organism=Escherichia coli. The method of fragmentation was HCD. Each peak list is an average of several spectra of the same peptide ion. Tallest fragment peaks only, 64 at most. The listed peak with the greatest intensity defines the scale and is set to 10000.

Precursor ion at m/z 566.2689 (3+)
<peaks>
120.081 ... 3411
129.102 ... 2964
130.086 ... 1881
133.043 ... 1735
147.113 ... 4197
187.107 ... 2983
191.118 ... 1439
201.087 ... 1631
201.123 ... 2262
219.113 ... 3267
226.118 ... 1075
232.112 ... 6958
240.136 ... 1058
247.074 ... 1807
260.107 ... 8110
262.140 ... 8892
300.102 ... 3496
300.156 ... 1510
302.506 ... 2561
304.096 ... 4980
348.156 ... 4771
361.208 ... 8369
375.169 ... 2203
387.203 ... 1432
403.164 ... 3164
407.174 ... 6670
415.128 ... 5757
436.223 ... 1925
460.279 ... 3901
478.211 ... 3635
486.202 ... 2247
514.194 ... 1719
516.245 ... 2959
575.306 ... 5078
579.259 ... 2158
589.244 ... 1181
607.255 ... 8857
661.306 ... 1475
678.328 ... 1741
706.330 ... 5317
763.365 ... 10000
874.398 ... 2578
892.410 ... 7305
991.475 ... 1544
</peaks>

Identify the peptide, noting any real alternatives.
C(cam)VFAEVVEGMDVVDK, 0.99

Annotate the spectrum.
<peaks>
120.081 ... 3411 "F immonium"
129.102 ... 2964 "y1-H2O"
130.086 ... 1881 "y1-NH3"
133.043 ... 1735 "a1"
147.113 ... 4197 "y1"
187.107 ... 2983 "unassigned"
191.118 ... 1439 "internal FA-CO"
201.087 ... 1631 "internal AE"
201.123 ... 2262 "unassigned"
219.113 ... 3267 "internal FA"
226.118 ... 1075 "unassigned"
232.112 ... 6958 "a2"
240.136 ... 1058 "unassigned"
247.074 ... 1807 "internal MD"
260.107 ... 8110 "b2"
262.140 ... 8892 "y2"
300.102 ... 3496 "unassigned"
300.156 ... 1510 "internal AEV"
302.506 ... 2561 "unassigned"
304.096 ... 4980 "internal GMD"
348.156 ... 4771 "internal FAE"
361.208 ... 8369 "y3"
375.169 ... 2203 "unassigned"
387.203 ... 1432 "unassigned"
403.164 ... 3164 "internal GMDV"
407.174 ... 6670 "b3"
415.128 ... 5757 "unassigned"
436.223 ... 1925 "unassigned"
460.279 ... 3901 "y4"
478.211 ... 3635 "b4"
486.202 ... 2247 "unassigned"
514.194 ... 1719 "unassigned"
516.245 ... 2959 "unassigned"
575.306 ... 5078 "y5"
579.259 ... 2158 "a5"
589.244 ... 1181 "b5-H2O"
607.255 ... 8857 "b5"
661.306 ... 1475 "unassigned"
678.328 ... 1741 "a6"
706.330 ... 5317 "b6"
763.365 ... 10000 "y7"
874.398 ... 2578 "y8-H2O"
892.410 ... 7305 "y8"
991.475 ... 1544 "unassigned"
</peaks>

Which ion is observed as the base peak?
It is y7 at m/z 763.365: the last 7 residues (GMDVVDK), charge 1+.

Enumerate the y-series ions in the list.
y1, y2, y3, y4, y5, y7 and y8.

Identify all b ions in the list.
b2, b3, b4, b5 and b6.

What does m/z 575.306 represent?
Identity of m/z 575.306: y5 - the last 5 residues (DVVDK), charge 1+.